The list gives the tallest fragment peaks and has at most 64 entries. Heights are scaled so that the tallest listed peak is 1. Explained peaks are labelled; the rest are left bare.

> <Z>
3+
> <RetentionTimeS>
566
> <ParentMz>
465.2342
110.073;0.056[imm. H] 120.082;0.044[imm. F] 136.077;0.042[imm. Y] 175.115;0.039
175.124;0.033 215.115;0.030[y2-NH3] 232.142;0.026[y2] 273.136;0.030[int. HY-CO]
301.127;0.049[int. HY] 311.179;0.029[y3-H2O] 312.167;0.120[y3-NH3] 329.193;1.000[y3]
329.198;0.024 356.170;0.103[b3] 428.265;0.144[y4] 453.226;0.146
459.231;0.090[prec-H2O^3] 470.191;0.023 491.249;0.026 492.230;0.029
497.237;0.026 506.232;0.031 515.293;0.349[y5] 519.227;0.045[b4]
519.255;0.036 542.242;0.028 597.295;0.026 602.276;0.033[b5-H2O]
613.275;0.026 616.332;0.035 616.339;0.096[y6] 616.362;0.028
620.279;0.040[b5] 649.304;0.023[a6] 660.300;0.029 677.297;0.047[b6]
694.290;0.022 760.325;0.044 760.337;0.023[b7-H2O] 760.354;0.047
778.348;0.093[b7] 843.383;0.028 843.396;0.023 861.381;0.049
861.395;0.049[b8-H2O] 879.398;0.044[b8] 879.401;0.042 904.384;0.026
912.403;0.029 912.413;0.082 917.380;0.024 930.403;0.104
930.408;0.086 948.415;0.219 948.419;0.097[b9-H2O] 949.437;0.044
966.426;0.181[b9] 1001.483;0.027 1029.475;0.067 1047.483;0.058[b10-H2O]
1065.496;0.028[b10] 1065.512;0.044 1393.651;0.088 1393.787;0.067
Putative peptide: FAHYTGTTSVPGR
Confidence in the match: very high, 99%
Alternative assignments: -
Calculated monoisotopic mass: 1392.6786 Da
Mass error: +1.5 ppm
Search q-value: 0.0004

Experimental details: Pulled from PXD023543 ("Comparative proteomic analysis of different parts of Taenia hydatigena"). Organism: Taenia hydatigena. Protease: trypsin. What were the spectra measured on? TripleTOF 5600.